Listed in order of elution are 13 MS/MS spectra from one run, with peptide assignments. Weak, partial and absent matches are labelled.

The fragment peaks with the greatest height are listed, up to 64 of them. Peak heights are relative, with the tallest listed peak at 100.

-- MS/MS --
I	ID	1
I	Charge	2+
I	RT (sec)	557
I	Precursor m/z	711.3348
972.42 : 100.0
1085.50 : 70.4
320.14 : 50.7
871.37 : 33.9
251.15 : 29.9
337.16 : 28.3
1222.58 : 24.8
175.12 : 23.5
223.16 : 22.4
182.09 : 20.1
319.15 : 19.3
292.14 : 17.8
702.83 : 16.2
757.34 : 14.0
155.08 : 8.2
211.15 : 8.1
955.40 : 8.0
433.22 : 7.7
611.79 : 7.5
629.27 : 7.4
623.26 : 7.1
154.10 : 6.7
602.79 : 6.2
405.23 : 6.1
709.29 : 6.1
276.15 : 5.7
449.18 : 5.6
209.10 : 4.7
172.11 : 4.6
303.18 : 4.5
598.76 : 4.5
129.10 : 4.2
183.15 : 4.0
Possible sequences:
- QAHLTNQYM[Dioxidation]QR 90%
Assigned peaks:
- y_7, 972.42
- y_8, 1085.50
- b_3-NH3, 320.14
- y_6, 871.37
- int HL, 251.15
- b_3, 337.16
- y_9, 1222.58
- y_1, 175.12
- int HL-CO, 223.16
- b_2-H2O, 182.09
- b_3-H2O, 319.15
- precursor-NH3++, 702.83
- y_5, 757.34
- y_7-NH3, 955.40
- b_4-NH3, 433.22
- y_9++, 611.79
- y_4, 629.27
- y_9-H2O++, 602.79
- b_5++, 276.15
- y_3-NH3, 449.18
- int AH, 209.10
- a_2, 172.11
- y_2, 303.18

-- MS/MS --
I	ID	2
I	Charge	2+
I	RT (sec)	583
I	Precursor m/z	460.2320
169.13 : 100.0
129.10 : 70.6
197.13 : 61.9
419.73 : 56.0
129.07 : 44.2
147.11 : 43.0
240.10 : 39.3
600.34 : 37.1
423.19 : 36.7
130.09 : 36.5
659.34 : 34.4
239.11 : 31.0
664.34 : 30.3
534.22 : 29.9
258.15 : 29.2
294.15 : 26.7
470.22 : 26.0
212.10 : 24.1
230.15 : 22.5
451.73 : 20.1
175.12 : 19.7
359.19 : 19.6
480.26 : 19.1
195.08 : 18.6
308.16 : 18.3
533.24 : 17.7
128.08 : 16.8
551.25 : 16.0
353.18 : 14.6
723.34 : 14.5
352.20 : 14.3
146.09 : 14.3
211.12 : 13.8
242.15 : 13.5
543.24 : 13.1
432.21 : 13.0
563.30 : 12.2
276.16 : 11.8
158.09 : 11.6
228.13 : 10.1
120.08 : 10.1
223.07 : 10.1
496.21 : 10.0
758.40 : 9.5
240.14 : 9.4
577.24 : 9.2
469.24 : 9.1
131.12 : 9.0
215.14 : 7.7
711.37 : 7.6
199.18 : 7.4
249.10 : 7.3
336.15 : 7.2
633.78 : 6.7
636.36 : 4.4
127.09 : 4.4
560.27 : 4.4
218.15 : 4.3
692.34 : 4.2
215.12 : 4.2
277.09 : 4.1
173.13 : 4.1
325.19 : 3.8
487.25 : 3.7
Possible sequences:
- PVVQSDM[Oxidation]K 98%
Assigned peaks:
- a_2, 169.13
- y_1-H2O, 129.10
- b_2, 197.13
- y_1, 147.11
- y_4-NH3++, 240.10
- y_1-NH3, 130.09
- y_6-CH4SO, 659.34
- y_2, 294.15
- y_2-CH4SO, 230.15
- y_6, 723.34
- y_4, 496.21
- y_7-CH4SO, 758.40
- y_5-CH4SO, 560.27

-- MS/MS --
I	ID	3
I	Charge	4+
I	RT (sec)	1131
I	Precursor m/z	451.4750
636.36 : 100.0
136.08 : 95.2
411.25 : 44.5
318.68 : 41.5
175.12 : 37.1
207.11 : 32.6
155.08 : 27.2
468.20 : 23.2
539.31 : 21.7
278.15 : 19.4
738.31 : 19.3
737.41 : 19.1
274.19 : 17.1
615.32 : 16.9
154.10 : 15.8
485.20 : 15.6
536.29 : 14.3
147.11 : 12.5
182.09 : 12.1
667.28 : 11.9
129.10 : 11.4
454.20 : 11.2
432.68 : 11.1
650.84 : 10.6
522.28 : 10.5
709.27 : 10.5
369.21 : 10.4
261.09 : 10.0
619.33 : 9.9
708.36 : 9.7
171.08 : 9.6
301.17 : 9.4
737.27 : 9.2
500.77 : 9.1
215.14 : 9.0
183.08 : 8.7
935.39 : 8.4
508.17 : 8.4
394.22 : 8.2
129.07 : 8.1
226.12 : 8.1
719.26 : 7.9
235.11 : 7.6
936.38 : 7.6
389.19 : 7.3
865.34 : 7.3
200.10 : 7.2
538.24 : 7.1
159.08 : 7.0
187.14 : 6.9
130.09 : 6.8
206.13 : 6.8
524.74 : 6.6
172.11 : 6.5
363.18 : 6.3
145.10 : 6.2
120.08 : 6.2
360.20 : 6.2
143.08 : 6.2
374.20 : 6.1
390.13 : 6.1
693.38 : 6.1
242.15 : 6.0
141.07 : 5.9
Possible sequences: no peptide assigned

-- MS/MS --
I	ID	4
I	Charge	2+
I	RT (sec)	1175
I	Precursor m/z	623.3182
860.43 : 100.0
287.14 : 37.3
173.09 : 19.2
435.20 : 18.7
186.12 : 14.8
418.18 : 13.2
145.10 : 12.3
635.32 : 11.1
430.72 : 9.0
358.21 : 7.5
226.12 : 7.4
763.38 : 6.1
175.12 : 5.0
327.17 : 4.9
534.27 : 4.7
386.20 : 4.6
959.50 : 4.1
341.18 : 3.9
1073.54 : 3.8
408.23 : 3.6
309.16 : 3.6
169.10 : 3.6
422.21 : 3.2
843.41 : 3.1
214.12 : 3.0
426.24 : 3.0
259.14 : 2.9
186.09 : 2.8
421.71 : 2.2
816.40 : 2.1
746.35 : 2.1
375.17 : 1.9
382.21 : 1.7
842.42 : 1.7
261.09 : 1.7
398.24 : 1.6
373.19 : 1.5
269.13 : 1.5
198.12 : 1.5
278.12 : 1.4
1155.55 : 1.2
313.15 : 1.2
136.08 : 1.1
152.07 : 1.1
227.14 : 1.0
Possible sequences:
- TANVPQTVPM[Dioxidation]R 85%
Assigned peaks:
- y_7, 860.43
- b_3, 287.14
- b_2, 173.09
- y_3, 435.20
- int NV-CO, 186.12
- y_3-NH3, 418.18
- a_2, 145.10
- y_5, 635.32
- y_7++, 430.72
- a_4, 358.21
- int PQ, 226.12
- y_6, 763.38
- y_1, 175.12
- int PQT, 327.17
- y_4, 534.27
- b_4, 386.20
- y_8, 959.50
- y_9, 1073.54
- y_5-H2O++, 309.16
- y_7-NH3++, 422.21
- y_7-NH3, 843.41
- int NV, 214.12
- int VPQT, 426.24
- a_3, 259.14
- int AN, 186.09
- y_7-H2O++, 421.71
- y_6-NH3, 746.35
- int ANVP, 382.21
- y_7-H2O, 842.42
- int PM[Dioxidation], 261.09
- y_6-H2O++, 373.19
- b_3-H2O, 269.13
- int PQ-CO, 198.12

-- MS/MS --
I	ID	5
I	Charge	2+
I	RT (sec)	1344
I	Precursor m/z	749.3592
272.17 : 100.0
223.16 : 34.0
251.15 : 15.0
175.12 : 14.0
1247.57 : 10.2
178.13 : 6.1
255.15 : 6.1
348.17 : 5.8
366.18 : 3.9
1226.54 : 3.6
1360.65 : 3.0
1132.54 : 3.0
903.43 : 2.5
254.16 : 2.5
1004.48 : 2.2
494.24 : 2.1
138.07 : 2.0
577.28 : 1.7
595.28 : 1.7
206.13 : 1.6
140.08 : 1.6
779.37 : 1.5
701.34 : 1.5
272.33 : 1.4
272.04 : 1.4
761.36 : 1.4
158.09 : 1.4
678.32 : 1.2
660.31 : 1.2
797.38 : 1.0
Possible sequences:
- HIDQTTTWQDPR 99%
Assigned peaks:
- y_2, 272.17
- a_2, 223.16
- b_2, 251.15
- y_1, 175.12
- y_10, 1247.57
- y_2-NH3, 255.15
- b_3-H2O, 348.17
- b_3, 366.18
- b_10, 1226.54
- y_11, 1360.65
- y_9, 1132.54
- y_7, 903.43
- y_2-H2O, 254.16
- y_8, 1004.48
- b_4, 494.24
- b_5-H2O, 577.28
- b_5, 595.28
- b_7-H2O, 779.37
- y_5, 701.34
- y_1-NH3, 158.09
- b_6-H2O, 678.32
- b_7, 797.38

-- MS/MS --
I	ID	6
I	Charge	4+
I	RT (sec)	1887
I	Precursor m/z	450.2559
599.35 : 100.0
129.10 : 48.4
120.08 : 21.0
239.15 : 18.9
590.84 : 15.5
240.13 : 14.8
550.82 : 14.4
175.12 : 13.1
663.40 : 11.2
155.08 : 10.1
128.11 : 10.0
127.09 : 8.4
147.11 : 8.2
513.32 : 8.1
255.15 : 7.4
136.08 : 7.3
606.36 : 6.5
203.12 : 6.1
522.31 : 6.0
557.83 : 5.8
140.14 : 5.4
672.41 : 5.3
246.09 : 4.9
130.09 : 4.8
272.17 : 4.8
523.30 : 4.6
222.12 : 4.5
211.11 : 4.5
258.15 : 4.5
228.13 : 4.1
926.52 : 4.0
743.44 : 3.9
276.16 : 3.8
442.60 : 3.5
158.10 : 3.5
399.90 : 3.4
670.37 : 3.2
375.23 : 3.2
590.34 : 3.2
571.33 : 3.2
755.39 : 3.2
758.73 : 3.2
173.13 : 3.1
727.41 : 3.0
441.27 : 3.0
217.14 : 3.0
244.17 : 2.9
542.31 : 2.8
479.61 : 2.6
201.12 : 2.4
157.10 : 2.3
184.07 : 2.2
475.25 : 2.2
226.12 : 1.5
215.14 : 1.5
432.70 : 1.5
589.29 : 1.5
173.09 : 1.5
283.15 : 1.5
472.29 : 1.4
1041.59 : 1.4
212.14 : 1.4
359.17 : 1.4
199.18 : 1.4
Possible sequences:
- GGMVQKPGFGVGR[Methyl]GLAPR 80%
Assigned peaks:
- y_12++, 599.35
- int GV-CO, 129.10
- Imm-F, 120.08
- y_12-NH3++, 590.84
- y_11++, 550.82
- y_1, 175.12
- y_13++, 663.40
- int PG, 155.08
- int PG-CO, 127.09
- y_5, 513.32
- y_2-NH3, 255.15
- y_10++, 522.31
- b_3, 246.09
- y_2, 272.17
- int VQ, 228.13
- y_13+++, 442.60
- y_12+++, 399.90
- b_8, 755.39
- y_11-NH3++, 542.31
- int GV, 157.10
- int PGFG, 359.17

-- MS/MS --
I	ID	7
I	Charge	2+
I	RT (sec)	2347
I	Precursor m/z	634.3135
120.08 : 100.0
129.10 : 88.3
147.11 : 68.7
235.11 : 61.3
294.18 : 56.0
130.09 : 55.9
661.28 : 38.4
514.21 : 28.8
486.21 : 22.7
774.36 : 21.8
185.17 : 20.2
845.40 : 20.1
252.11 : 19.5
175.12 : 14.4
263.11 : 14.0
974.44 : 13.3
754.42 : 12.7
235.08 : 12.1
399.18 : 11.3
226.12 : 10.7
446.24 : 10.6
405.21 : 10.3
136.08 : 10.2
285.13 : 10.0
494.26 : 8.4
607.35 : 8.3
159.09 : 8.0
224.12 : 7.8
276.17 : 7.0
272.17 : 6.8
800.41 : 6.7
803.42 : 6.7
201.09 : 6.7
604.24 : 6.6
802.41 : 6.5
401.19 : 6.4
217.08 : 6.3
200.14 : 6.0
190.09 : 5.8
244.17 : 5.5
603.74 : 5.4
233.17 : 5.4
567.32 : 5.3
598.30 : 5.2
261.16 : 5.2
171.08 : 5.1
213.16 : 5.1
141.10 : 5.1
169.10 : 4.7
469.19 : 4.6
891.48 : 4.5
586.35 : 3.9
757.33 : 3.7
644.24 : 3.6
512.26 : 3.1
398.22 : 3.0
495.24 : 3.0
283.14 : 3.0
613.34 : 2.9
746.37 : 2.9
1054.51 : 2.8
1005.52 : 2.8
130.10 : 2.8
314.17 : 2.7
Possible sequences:
- M[Dioxidation]VNHFIAEFK 85%
Assigned peaks:
- Imm-F, 120.08
- y_1-H2O, 129.10
- y_1, 147.11
- a_2, 235.11
- y_2, 294.18
- y_1-NH3, 130.09
- b_5, 661.28
- b_4, 514.21
- a_4, 486.21
- b_6, 774.36
- b_7, 845.40
- int NH, 252.11
- b_2, 263.11
- b_8, 974.44
- y_6, 754.42
- int NHF, 399.18
- y_7++, 446.24
- y_3-H2O, 405.21
- int HF, 285.13
- y_4, 494.26
- y_5, 607.35
- int NH-CO, 224.12
- y_2-H2O, 276.17
- int AE, 201.09
- int FI-CO, 233.17
- int FI, 261.16
- y_7, 891.48
- b_6-NH3, 757.33
- int NHFI, 512.26
- int HFI, 398.22
- a_6, 746.37
- y_8, 1005.52
- int IAE, 314.17

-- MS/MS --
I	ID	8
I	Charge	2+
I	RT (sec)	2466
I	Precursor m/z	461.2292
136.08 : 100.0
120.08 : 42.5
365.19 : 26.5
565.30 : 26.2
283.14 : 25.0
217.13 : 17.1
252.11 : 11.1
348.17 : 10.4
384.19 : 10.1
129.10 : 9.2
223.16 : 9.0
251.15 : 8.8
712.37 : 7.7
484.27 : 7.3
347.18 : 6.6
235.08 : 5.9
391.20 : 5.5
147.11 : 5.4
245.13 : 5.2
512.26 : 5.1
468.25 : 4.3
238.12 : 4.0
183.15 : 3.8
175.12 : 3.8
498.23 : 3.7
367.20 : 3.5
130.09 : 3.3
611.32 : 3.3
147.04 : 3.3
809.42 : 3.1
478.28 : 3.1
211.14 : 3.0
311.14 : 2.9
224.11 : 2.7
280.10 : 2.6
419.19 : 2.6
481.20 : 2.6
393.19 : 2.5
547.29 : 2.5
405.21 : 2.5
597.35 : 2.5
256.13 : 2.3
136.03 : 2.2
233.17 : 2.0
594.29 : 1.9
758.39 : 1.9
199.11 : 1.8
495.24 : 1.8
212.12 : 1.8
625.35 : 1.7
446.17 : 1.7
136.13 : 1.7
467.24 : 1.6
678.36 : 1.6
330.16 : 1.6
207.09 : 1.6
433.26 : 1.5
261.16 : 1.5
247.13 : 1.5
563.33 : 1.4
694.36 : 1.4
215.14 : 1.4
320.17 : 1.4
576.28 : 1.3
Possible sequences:
- YFLNHID 85%
Assigned peaks:
- Imm-Y, 136.08
- Imm-F, 120.08
- int LNH, 365.19
- a_2, 283.14
- int NH, 252.11
- y_3, 384.19
- int HI-CO, 223.16
- int HI, 251.15
- int FLNH, 512.26
- y_4, 498.23
- y_5, 611.32
- b_2, 311.14
- int NH-CO, 224.11
- y_4-NH3, 481.20
- int FL-CO, 233.17
- y_5-NH3, 594.29
- y_6, 758.39
- int FL, 261.16
- y_2, 247.13

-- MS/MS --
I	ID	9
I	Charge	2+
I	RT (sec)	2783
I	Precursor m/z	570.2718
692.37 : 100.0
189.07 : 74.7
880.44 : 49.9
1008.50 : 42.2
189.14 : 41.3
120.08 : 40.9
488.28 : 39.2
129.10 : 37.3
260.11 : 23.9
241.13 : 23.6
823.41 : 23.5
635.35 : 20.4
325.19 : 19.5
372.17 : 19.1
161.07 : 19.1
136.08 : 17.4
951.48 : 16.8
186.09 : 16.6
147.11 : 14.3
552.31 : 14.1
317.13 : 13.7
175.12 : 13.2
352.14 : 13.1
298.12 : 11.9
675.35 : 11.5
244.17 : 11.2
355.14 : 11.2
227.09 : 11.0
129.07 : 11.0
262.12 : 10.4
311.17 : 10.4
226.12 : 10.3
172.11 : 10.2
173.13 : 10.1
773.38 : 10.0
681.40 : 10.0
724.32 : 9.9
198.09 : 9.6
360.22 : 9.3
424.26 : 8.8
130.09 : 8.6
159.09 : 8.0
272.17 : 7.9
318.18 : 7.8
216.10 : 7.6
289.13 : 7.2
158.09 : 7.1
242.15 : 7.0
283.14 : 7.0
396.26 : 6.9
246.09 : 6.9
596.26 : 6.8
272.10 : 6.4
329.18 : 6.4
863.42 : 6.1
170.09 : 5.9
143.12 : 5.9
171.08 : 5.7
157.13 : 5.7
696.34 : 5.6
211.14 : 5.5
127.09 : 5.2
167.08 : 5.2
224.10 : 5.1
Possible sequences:
- MGAGMGFGLE[Methyl]R 75%
- MGAGMGFGLER[Methyl] 15%
Localization is not certain.
Assigned peaks for the leading candidate:
- y_6, 692.37
- b_2, 189.07
- y_8, 880.44
- y_10, 1008.50
- Imm-F, 120.08
- y_4, 488.28
- b_3, 260.11
- y_7, 823.41
- y_5, 635.35
- a_2, 161.07
- y_9, 951.48
- int GAG, 186.09
- b_4, 317.13
- y_1, 175.12
- y_6-NH3, 675.35
- int GA, 129.07
- int GFG, 262.12
- y_2, 318.18
- a_4, 289.13
- y_1-NH3, 158.09
- int GMG, 246.09
- y_8-NH3, 863.42

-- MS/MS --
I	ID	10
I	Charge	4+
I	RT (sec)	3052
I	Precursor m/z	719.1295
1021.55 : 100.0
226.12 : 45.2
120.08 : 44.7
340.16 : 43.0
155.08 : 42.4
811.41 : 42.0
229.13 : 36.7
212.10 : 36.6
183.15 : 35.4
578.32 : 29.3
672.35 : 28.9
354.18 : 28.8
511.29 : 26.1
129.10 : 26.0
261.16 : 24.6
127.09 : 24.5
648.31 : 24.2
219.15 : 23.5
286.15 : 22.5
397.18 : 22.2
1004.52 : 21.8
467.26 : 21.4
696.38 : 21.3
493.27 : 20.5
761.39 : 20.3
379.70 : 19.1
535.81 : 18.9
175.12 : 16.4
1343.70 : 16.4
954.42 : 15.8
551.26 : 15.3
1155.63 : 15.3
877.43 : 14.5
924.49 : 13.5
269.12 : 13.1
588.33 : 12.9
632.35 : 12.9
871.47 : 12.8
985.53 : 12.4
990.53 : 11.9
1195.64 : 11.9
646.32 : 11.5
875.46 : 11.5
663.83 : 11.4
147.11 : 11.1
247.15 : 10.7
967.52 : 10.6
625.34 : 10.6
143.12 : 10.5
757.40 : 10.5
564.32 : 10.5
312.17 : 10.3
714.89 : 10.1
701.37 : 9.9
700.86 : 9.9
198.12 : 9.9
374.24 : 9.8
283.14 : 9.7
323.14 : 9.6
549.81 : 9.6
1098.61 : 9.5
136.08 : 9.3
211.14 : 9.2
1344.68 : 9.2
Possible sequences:
- PQQLPHGLGGIGMGLGPGGQPIDANHLNK 99%
Assigned peaks:
- y_9, 1021.55
- b_2, 226.12
- int PGGQ, 340.16
- int GP, 155.08
- y_7, 811.41
- int GPG, 212.10
- int LP-CO, 183.15
- b_12++, 578.32
- b_14++, 672.35
- b_3, 354.18
- y_1-H2O, 129.10
- y_2, 261.16
- int GP-CO, 127.09
- int PIDANH, 648.31
- y_9-NH3, 1004.52
- b_4, 467.26
- y_6, 696.38
- b_10++, 493.27
- b_7++, 379.70
- b_14, 1343.70
- b_12, 1155.63
- y_8, 924.49
- int GPGG, 269.12
- b_8, 871.47
- b_10, 985.53
- b_14-NH3++, 663.83
- y_1, 147.11
- b_10-H2O, 967.52
- y_5, 625.34
- b_16++, 757.40
- b_5, 564.32
- b_6, 701.37
- y_14-NH3++, 700.86
- a_2, 198.12
- y_3, 374.24
- int GQP, 283.14
- b_11++, 549.81
- b_11, 1098.61
- int LP, 211.14

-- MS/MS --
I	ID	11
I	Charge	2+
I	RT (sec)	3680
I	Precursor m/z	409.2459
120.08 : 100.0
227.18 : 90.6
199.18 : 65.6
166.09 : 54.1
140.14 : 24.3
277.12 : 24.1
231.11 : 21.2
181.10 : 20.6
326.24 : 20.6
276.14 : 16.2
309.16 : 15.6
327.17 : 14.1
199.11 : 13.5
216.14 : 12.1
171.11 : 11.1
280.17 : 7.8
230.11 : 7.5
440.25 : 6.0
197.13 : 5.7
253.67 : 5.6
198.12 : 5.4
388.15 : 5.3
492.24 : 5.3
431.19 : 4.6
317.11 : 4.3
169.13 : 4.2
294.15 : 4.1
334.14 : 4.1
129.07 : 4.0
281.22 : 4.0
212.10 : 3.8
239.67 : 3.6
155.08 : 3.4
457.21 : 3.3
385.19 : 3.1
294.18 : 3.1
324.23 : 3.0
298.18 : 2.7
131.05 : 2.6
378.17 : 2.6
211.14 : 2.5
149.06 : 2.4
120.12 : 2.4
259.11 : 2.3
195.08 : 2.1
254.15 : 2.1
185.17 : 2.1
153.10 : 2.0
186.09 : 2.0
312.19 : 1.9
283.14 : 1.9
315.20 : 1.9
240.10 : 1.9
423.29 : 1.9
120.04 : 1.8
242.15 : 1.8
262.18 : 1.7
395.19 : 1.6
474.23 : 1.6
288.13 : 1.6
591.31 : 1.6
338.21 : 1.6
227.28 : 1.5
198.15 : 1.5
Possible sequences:
- LLVPTQF 85%
- ILVPTQF 10%
I/L variants: identical fragment masses.
Assigned peaks for the leading candidate:
- Imm-F, 120.08
- b_2, 227.18
- a_2, 199.18
- y_1, 166.09
- y_2-NH3, 277.12
- int PT-H2O, 181.10
- b_3, 326.24
- y_2-H2O, 276.14
- int PTQ-H2O, 309.16
- int PTQ, 327.17
- int PT, 199.11
- int PT-CO, 171.11
- int VPT-H2O, 280.17
- int TQ, 230.11
- int VP, 197.13
- y_4, 492.24
- int VP-CO, 169.13
- y_2, 294.15
- int TQ-H2O, 212.10
- int VPT, 298.18
- y_3-NH3, 378.17
- b_4, 423.29
- y_3, 395.19
- y_4-H2O, 474.23
- y_5, 591.31

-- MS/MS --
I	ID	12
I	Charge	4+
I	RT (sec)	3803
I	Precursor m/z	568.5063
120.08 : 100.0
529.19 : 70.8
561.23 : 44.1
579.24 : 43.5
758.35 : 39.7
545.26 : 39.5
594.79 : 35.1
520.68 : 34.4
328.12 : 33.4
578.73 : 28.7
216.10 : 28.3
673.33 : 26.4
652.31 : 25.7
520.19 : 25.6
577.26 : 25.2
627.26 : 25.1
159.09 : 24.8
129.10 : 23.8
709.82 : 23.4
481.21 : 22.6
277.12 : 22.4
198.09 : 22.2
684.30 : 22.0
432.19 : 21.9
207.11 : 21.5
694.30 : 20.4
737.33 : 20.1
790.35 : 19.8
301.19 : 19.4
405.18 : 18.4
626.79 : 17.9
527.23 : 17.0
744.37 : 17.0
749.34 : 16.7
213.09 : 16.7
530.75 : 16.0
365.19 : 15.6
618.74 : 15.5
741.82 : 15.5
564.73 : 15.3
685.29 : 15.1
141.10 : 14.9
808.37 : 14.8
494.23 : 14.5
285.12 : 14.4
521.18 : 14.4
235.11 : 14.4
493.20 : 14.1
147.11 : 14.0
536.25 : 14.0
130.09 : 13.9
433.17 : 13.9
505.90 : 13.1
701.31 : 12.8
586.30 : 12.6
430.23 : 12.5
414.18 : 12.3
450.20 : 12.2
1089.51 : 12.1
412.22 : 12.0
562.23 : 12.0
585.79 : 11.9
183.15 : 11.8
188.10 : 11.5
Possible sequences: not identified

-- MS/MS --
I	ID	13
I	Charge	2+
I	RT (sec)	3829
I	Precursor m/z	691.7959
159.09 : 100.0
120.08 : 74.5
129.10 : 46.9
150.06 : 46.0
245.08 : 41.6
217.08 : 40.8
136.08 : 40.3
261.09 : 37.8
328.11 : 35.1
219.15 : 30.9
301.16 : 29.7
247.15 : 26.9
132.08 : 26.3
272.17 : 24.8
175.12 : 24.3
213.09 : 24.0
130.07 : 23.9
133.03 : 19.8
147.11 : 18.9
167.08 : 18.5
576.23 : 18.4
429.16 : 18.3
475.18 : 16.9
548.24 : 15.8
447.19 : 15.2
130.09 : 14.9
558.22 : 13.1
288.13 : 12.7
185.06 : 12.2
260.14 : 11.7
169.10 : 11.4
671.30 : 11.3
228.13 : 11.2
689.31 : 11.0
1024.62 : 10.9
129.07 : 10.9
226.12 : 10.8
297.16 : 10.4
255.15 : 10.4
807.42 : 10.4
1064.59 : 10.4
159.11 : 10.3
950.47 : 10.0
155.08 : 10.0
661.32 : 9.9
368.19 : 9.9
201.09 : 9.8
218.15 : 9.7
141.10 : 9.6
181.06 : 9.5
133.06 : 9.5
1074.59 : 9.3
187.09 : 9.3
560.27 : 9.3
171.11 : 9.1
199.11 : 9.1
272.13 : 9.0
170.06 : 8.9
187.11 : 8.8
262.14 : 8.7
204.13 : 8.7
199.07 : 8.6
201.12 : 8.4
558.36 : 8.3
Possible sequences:
- TPDDFLNSVDEM 85%
Assigned peaks:
- Imm-F, 120.08
- y_1, 150.06
- y_2-H2O, 261.09
- int PDD, 328.11
- b_5, 576.23
- b_4, 429.16
- y_4-H2O, 475.18
- a_5, 548.24
- b_5-H2O, 558.22
- b_6-H2O, 671.30
- b_6, 689.31
- a_6, 661.32
- a_2, 171.11
- b_2, 199.11

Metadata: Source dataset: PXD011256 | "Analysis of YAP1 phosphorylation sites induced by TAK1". The analysed material came from Homo sapiens. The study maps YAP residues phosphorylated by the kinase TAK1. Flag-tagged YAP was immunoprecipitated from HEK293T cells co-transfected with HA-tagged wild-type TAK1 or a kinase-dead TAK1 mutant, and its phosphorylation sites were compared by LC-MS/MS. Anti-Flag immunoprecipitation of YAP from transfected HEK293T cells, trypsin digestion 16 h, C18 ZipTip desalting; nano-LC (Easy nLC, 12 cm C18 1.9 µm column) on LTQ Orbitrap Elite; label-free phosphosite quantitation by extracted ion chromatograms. Sample details: strain: HEK293T; material: cells; genotype: Flag-YAP with HA-TAK1 overexpression; extract: anti-Flag immunoprecipitate (YAP). Cleaved with trypsin. Fragmentation was carried out by HCD, with LTQ Orbitrap Elite as the instrument.